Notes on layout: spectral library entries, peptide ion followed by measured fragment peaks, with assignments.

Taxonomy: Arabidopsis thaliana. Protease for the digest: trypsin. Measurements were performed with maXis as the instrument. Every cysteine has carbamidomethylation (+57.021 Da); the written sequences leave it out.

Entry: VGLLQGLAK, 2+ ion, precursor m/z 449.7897
218.150,"20" "y2"
223.259,"2"
228.134,"14"
242.150,"16" "GLA internal"
249.121,"19"
270.184,"14" "b3"
272.135,"17"
282.145,"53"
295.182,"15"
299.173,"100" "LQG internal"
306.671,"17"
310.650,"18"
313.150,"16"
323.138,"13"
323.266,"18"
324.178,"31"
327.983,"16"
331.238,"30" "y3"
335.210,"25"
339.146,"19"
339.211,"14"
341.017,"16"
341.215,"13"
344.014,"25"
352.200,"56"
353.182,"25"
355.233,"17"
356.192,"20"
367.164,"18"
367.232,"16"
384.257,"23"
388.255,"79" "y4"
399.238,"11"
412.251,"14"
423.242,"21"
426.265,"14"
438.268,"16"
441.280,"16" "precursor-NH3++"
451.713,"14"
452.247,"14"
481.301,"15"
481.324,"16"
482.226,"13"
499.286,"85" "y5-NH3"
516.320,"27" "y5"
525.341,"23"
537.338,"21"
564.272,"15"
571.238,"8"
629.403,"60" "y6"
640.370,"9"
647.297,"14"
684.390,"13"
715.379,"14"
799.498,"37" "y8"
Confidence: 0.99

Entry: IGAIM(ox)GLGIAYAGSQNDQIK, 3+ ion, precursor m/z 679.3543
235.108,"10" "AY internal"
255.108,"11" "GSQ-H2O internal"
260.197,"11" "y2"
261.124,"6"
273.120,"7" "GSQ internal"
278.114,"6"
332.160,"11"
374.211,"7"
388.253,"6" "y3"
416.710,"6" "y7++"
421.743,"6"
430.240,"6"
453.216,"10"
457.262,"16"
480.741,"8" "y9++"
487.743,"6"
503.280,"11" "y4"
518.333,"9"
525.287,"28"
545.268,"10"
559.291,"10" "b6"
563.281,"13"
617.324,"20" "y5"
629.303,"6"
671.843,"7"
672.370,"18" "b7"
676.363,"7"
681.368,"8"
689.400,"9"
695.282,"6"
728.362,"9" "y6-NH3"
729.395,"46" "b8"
742.386,"7"
745.385,"18" "y6"
746.449,"9"
753.460,"20"
800.433,"13"
802.482,"26"
811.405,"9"
829.424,"13"
832.413,"32" "y7"
839.430,"35"
842.480,"38" "b9"
860.493,"21"
861.390,"8"
871.424,"6" "y8-H2O"
872.419,"12"
879.408,"6"
889.438,"100" "y8"
892.430,"9"
895.501,"10" "b10-H2O"
905.424,"30"
913.517,"55" "b10"
942.463,"9" "y9-H2O"
952.511,"11"
960.475,"48" "y9"
974.478,"6"
975.519,"50"
976.462,"7"
992.486,"17"
1049.567,"41"
1076.579,"11" "b11"
1088.601,"16"
1123.542,"18" "y10"
Confidence: 0.99